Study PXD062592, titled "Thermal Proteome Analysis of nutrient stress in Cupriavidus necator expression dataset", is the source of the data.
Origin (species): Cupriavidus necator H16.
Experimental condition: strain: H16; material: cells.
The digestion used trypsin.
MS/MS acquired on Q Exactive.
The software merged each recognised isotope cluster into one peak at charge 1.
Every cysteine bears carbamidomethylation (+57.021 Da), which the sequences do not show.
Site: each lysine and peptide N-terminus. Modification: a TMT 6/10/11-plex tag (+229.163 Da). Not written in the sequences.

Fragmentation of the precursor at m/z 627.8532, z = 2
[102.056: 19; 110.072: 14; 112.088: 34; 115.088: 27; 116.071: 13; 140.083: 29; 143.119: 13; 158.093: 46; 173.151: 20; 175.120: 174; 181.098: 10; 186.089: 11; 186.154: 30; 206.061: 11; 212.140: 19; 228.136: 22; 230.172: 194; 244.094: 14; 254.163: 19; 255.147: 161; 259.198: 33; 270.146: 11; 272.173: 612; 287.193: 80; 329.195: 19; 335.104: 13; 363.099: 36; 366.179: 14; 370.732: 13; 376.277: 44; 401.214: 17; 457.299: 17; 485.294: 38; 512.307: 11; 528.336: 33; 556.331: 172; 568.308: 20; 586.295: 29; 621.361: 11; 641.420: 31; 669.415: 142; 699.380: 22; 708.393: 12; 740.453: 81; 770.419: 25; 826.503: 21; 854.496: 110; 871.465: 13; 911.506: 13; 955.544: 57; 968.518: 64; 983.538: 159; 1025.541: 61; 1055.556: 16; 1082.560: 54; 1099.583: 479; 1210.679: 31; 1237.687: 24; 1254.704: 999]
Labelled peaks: y1+ +R at 175.120, y2+ +P at 272.173, y3+ +E at 401.214, y5+ +AN at 586.295, y6+ +I at 699.380, y7+ +A at 770.419, y8+ +T at 871.465, y9+ +P at 968.518, b1+ +G at 287.193, b3+ +PT at 485.294, b4+ +A at 556.331, b5+ +I at 669.415, b6+ +A at 740.453, b7+ +N at 854.496, b8+ +E at 983.538, y1-NH3+ at 158.093, y2-H2O+ at 254.163, y2-NH3+ at 255.147, a1+ at 259.198, a3+ at 457.299, a4+ at 528.336, a5+ at 641.420, a7+ at 826.503, a8+ at 955.544, precursor+ at 1254.704, int AN at 186.089, int NE at 244.094, int PTA at 270.146, int PTAIAN at 568.308, imm(E) at 102.056, imm(R-NH3) at 112.088, tag ion at 230.172
Interpretation: GPTAIANEPR
ID confidence: 0.99
Elemental formula: C51[13C]4H92N15[15N]O17 | Monoisotopic mass: 1253.6931 Da | Precursor mass error: -1.0 ppm | Explained intensity: 77% | Bonds covered: 9 of 9 | From protein: Periplasmic nitrate reductase, electron transfer subunit (napB, P39186) | Protein's organism: Cupriavidus necator | Neutral mass: 1253.692 Da | Order not fixed by the main ion series: none